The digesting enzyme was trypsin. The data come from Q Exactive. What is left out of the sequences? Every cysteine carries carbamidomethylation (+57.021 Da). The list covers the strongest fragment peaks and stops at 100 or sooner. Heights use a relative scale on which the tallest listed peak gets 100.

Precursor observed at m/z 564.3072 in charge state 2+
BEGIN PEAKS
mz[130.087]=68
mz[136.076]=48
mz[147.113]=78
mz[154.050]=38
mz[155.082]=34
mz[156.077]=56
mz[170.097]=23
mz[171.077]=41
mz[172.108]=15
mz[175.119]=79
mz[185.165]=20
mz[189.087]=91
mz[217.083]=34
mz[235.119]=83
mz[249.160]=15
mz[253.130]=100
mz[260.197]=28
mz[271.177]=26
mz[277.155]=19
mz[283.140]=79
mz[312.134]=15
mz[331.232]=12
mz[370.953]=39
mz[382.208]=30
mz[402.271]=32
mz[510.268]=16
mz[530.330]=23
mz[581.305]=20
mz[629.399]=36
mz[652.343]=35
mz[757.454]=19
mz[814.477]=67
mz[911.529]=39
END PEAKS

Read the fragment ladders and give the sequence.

Converting the precursor at m/z 564.3072 (2+) to neutral mass gives 1126.600 Da.

y series, C-terminal end first, starting from the mass of water plus a proton (19.018):
y1 147.113: +128.095 = K
y2 260.197: +113.084 = L/I
y3 331.232: +71.035 = A
y4 402.271: +71.039 = A
y5 530.330: +128.059 = Q
y6 629.399: +99.069 = V
y7 757.454: +128.055 = Q
y8 814.477: +57.023 = G
y9 911.529: +97.052 = P
Step from the last y ion to MH+: 216.08 = possibly D + T, or E + S (order not shown)

So far the sequence reads <216.08>PGQVQAALK, with masses in place of the unread parts. L = Leu or Ile.

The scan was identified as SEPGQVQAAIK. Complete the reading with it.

SE weighs 216.075, for the gap of 216.08.
Whole peptide: calculated 1126.598 Da, measured 1126.600.

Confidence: 0.99
Interpreted peaks: 130.09 is y1-17 | 147.11 is y1 | 189.09 is a2 | 217.08 is b2 | 260.20 is y2 | 283.14 is PGQ internal | 331.23 is y3 | 382.21 is PGQV internal | 402.27 is y4 | 510.27 is PGQVQ internal | 530.33 is y5 | 581.31 is PGQVQA internal | 629.40 is y6 | 757.45 is y7 | 814.48 is y8 | 911.53 is y9